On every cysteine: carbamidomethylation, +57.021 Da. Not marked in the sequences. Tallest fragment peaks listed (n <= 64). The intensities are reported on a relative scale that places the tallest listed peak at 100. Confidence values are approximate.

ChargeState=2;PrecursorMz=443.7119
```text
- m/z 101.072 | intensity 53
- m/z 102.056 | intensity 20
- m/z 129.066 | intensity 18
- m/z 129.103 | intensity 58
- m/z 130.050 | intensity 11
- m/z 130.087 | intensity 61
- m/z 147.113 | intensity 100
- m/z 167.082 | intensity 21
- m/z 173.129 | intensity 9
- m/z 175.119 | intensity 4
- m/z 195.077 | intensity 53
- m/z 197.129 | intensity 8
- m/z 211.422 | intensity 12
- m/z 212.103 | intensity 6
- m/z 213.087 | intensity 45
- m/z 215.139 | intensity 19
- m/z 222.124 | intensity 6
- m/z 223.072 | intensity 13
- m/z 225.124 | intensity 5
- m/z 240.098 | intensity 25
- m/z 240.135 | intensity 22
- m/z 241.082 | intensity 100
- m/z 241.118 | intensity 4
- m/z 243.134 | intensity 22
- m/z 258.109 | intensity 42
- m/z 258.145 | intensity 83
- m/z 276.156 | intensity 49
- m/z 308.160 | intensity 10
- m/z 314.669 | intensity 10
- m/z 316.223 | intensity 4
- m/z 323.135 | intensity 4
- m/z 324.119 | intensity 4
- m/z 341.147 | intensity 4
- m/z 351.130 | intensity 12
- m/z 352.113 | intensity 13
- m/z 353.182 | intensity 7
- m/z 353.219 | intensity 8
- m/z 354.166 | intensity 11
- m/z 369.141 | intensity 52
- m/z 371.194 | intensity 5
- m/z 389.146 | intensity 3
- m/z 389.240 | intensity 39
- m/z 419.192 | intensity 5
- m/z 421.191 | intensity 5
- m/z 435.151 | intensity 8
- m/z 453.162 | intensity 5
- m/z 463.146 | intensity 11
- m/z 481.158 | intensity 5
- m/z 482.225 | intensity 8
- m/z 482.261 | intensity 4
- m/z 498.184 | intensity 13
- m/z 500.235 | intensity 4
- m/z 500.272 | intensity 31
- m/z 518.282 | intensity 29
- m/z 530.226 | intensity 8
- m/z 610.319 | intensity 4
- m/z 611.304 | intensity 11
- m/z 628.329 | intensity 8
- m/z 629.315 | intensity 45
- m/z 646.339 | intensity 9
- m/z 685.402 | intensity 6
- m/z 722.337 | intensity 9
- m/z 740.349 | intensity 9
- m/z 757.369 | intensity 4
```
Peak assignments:
mz,ion
147.113,y1
276.156,y2
389.240,y3
518.282,y4
646.339,y5
241.082,b2
369.141,b3
498.184,b4
129.103,y1-H2O
130.087,y1-NH3
258.145,y2-H2O
500.272,y4-H2O
628.329,y5-H2O
629.315,y5-NH3
314.669,y5-H2O^2
757.369,y6-H2O
223.072,b2-H2O
351.130,b3-H2O
352.113,b3-NH3
481.158,b4-NH3
213.087,a2
341.147,a3
215.139,int. EL-CO
225.124,int. EL-H2O
240.098,int. EQ-H2O
243.134,int. EL
258.109,int. EQ
353.182,int. QEL-H2O
371.194,int. QEL
500.235,int. EQEL
101.072,immonium Q
102.056,immonium E
Proposed peptide: [Gln->pyro-Glu]-QEQELEK
Assignment confidence: almost certain
Intensity explained: 76%; Bond coverage: 5 of 6; From protein: Histone deacetylase 4 (HDAC4, P56524); Organism: Homo sapiens; Stretches of unproven order: Q1-E2

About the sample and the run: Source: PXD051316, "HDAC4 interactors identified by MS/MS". Derived from Homo sapiens. Conditions of this sample: strain: SK-LMS-1; material: cell lysate; genotype: HDAC4-GFP expression; treatment: HDAC4-GFP pull-down (GFP-Trap beads); extract: immunoprecipitate, in-gel trypsin digest; method: nano LC-MS/MS, Top20 data-dependent acquisition. Cleaved with trypsin. Which fragmentation method? HCD.